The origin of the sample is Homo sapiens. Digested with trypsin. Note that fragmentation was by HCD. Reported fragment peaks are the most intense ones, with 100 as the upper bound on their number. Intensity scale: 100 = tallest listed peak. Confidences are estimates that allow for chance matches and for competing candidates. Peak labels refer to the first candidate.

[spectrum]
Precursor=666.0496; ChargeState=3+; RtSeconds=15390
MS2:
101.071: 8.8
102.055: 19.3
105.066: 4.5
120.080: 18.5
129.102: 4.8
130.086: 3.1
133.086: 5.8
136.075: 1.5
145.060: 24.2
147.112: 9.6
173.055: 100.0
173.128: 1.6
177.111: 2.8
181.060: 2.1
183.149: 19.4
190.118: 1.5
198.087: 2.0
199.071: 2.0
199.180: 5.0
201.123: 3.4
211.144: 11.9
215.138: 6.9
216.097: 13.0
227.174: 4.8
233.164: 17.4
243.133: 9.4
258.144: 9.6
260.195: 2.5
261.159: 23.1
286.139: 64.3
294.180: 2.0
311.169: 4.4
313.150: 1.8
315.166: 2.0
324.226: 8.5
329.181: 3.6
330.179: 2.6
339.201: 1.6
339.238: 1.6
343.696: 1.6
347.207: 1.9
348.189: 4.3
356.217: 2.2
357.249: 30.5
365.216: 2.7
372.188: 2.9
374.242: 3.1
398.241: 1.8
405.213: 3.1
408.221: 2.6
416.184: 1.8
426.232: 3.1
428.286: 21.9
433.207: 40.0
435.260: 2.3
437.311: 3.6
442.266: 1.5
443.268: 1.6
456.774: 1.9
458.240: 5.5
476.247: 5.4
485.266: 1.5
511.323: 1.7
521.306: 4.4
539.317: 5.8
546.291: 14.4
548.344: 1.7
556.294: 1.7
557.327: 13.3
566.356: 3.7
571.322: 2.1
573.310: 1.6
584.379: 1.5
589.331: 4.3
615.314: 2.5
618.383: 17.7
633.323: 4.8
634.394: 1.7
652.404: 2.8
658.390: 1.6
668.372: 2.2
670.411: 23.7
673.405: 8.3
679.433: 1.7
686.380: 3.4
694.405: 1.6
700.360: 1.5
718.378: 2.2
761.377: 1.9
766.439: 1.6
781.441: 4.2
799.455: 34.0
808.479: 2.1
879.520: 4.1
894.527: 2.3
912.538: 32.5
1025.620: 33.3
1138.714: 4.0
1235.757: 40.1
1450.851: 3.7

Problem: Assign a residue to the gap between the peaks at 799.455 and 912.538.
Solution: The two peaks differ by 113.083; this matches leucine or isoleucine (L/I), residue mass 113.084.

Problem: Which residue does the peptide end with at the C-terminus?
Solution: Lysine [K].

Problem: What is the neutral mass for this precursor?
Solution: With 1.00728 as the proton mass, (m/z − 1.00728) × 3 = 1995.127 Da.

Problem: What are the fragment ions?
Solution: 147.112: y1; 260.195: y2; 357.249: y3; 428.286: y4; 557.327: y5; 670.411: y6; 799.455: y7; 912.538: y8; 456.774: y8 2+; 1025.620: y9; 1138.714: y10; 1235.757: y11; 618.383: y11 2+; 1450.851: y13; 173.055: b1; 286.139: b2; 433.207: b3; 546.291: b4; 633.323: b5; 761.377: b6; 129.102: y1-H2O; 130.086: y1-NH3; 339.238: y3-H2O; 539.317: y5-H2O; 652.404: y6-H2O; 781.441: y7-H2O; 894.527: y8-H2O; 673.405: y12-H2O 2+; 615.314: b5-H2O; 145.060: a1; 258.144: a2; 405.213: a3; 173.128: internal-LS-CO; 183.149: internal-PI-CO; 198.087: internal-SQ-H2O; 199.180: internal-IL-CO; 201.123: internal-LS; 211.144: internal-PI; 215.138: internal-LE-CO; 216.097: internal-SQ; 227.174: internal-IL; 233.164: internal-IF-CO; 243.133: internal-LE; 261.159: internal-IF; 311.169: internal-LSQ-H2O; 313.150: internal-SQP; 324.226: internal-PIL; 329.181: internal-LSQ; 330.179: internal-FLS-H2O; 339.201: internal-QPI; 348.189: internal-FLS; 356.217: internal-LLE; 374.242: internal-IFL; 426.232: internal-LSQP; 437.311: internal-PILL; 476.247: internal-FLSQ; 566.356: internal-PILLE; 679.433: internal-PILLEL; 101.071: imm. Q; 102.055: imm. E; 120.080: imm. F

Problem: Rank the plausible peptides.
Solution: (carb)-EIFLSQPILLELEAPLK (0.99)

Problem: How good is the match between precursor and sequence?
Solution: Theory gives m/z 666.0504; the error is then -1.1 ppm.

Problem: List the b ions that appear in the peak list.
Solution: b1, b2, b3, b4, b5 and b6.

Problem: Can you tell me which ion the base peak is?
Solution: What appears at m/z 173.055 is b1, namely the first residue (E), charge 1+.

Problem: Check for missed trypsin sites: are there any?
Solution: No missed cleavages.